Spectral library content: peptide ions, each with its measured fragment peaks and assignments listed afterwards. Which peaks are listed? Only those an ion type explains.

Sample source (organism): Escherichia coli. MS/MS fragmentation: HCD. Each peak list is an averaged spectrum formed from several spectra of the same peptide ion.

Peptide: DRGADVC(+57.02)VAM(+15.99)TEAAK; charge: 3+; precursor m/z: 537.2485
102.055; 18 <immonium E>
129.103; 100 <y1-18>
130.086; 39 <y1-17>
133.043; 62 <immonium C(cam)>
147.113; 59 <y1>
201.123; 19 <y2-17>
289.186; 17 <y3>
472.725; 18 <b9^2+>
515.221; 62 <b5>
614.289; 68 <b6>
666.310; 27 <y6>
673.355; 46 <y7-64>
737.352; 58 <y7>
774.317; 49 <b7>
775.334; 17 <b7 isotope>
836.412; 28 <y8>
P(correct): 0.99

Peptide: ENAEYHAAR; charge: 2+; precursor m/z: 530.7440
102.055; 58 <a1>
110.072; 67 <immonium H>
136.076; 30 <immonium Y>
158.093; 20 <y1-17>
173.092; 9 <int(AE-28)>
175.119; 65 <y1>
186.087; 10 <int(NA)>
201.087; 24 <int(AE)>
209.104; 18 <int(HA)>
216.098; 12 <a2>
226.082; 61 <b2-18>
227.066; 9 <b2-17>
227.630; 35 <y4^2+>
244.093; 40 <b2>
246.156; 28 <y2>
297.120; 37 <b3-18>
301.129; 20 <int(YH)>
309.162; 19 <y5^2+>
315.130; 19 <b3>
317.193; 76 <y3>
364.677; 12 <y6-18^2+>
372.167; 10 <int(YHA)>
409.201; 13 <y7^2+>
437.226; 14 <y4-17>
454.252; 98 <y4>
521.739; 21 <parent-18^2+>
617.316; 100 <y5>
728.348; 10 <y6-18>
746.358; 51 <y6>
817.395; 50 <y7>
P(correct): 0.99